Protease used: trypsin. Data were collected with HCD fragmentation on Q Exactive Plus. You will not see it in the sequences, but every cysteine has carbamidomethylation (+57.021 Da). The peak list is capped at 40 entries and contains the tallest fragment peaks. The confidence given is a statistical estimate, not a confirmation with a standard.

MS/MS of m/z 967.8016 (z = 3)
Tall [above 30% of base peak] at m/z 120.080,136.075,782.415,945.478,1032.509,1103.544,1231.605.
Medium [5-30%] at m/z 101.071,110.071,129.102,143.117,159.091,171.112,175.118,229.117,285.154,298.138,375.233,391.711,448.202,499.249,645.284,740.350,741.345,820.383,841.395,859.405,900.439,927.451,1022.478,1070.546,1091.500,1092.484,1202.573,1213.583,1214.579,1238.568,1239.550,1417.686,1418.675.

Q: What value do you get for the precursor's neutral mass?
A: 2900.383 Da. Working: subtract the proton mass 1.00728 from the m/z, then multiply by 3.

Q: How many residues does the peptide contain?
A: It has 26 residues.

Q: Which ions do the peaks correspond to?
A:
175.118: y1
375.233: y3
782.415: y6
391.711: y6^2+
945.478: y7
1032.509: y8
1103.544: y9
1231.605: y10
171.112: b2
285.154: b3
645.284: b7
859.405: b9
1022.478: b10
1213.583: y10-H2O
1214.579: y10-NH3
740.350: b8-H2O
741.345: b8-NH3
841.395: b9-H2O
1091.500: b11-H2O
1092.484: b11-NH3
1238.568: b12-H2O
1239.550: b12-NH3
143.117: a2
229.117: internal-VE
101.071: imm. Q
120.080: imm. F
136.075: imm. Y

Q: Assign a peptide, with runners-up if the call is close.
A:
1. AVNSDGTLTYSFVESVQASYPFYTVR, 99%

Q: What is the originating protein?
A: cytochrome-c oxidase (VC_1442, Q9KS19), residues 416 to 441.

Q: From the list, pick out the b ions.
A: b2, b3, b7, b9 and b10.